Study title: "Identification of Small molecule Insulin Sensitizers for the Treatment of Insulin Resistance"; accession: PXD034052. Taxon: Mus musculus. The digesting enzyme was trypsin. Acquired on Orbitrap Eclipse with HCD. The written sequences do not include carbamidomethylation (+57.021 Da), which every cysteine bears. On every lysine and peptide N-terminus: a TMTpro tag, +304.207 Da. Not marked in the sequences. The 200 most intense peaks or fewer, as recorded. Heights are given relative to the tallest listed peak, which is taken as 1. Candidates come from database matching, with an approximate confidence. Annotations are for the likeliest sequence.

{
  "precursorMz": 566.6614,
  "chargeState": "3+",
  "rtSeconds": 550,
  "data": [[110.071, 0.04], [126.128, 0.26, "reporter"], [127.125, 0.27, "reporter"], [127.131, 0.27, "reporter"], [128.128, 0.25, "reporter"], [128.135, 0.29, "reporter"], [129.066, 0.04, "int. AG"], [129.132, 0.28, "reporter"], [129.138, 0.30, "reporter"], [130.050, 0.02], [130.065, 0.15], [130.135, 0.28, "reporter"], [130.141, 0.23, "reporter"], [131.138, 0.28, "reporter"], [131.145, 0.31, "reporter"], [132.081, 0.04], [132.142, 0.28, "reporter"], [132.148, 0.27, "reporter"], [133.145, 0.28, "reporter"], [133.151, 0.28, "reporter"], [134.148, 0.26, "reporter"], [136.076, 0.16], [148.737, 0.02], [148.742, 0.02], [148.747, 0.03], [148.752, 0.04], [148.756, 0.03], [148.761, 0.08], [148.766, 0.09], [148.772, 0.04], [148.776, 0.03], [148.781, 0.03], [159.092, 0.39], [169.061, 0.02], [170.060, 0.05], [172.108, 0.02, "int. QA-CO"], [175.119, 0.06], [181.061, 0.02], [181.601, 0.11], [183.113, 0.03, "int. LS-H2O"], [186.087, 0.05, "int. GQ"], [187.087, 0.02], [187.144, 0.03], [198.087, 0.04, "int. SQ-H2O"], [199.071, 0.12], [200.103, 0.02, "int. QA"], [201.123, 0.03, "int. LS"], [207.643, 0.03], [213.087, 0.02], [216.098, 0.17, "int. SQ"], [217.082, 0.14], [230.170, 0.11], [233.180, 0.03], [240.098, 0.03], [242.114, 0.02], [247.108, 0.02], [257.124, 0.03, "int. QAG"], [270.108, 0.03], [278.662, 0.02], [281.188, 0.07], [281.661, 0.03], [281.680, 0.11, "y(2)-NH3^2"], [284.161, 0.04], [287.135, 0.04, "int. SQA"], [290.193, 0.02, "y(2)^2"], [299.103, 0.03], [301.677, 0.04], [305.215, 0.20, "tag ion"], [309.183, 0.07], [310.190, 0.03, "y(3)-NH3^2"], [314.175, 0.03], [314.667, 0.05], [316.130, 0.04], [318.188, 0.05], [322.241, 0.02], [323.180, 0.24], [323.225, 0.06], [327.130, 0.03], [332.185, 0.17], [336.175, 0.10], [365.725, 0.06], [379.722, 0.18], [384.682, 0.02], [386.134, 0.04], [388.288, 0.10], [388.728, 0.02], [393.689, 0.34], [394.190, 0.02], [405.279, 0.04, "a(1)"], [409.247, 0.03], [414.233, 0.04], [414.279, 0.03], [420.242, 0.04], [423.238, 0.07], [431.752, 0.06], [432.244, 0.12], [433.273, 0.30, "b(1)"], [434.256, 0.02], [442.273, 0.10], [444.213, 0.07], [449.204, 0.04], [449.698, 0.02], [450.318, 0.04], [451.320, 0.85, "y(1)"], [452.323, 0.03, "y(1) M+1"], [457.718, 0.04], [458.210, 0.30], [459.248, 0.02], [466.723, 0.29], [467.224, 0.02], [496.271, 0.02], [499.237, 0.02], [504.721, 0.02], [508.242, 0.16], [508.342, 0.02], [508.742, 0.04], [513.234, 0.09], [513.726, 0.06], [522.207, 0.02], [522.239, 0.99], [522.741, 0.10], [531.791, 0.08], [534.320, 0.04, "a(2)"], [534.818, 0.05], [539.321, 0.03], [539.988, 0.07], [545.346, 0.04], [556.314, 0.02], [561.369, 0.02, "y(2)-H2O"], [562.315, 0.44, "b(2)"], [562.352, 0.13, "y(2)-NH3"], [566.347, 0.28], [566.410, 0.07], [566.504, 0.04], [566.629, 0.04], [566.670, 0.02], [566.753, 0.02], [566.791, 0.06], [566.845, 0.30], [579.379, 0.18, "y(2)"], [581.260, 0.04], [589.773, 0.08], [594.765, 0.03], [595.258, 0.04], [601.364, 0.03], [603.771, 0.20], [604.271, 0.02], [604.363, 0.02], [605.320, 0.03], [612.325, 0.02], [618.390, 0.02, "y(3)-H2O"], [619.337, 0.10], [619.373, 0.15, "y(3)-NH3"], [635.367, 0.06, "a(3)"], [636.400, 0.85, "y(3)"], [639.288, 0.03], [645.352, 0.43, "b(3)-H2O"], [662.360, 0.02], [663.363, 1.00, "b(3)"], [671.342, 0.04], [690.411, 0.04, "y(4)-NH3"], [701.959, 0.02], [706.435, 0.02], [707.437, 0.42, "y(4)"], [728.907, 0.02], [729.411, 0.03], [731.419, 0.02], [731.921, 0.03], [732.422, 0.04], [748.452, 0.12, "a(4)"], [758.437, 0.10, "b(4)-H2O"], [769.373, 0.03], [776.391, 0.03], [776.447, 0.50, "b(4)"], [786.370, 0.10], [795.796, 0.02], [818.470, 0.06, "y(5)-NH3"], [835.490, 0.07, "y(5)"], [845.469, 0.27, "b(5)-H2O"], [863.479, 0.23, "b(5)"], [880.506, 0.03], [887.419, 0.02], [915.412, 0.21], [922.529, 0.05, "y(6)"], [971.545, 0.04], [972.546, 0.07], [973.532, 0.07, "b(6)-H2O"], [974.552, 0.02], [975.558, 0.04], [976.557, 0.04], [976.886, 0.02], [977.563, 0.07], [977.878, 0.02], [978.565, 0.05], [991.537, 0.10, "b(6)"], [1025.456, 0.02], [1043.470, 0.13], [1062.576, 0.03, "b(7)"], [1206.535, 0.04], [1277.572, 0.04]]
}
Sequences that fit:
1. QETLSQAGQK 99%
Mods: only the fixed ones
Chemical formula: C60[13C]14H126N16[15N]4O24
Theoretical neutral mass: 1696.9605 Da
Bond coverage: 9 of 9
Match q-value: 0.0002
Specificity: one end was not made by the enzyme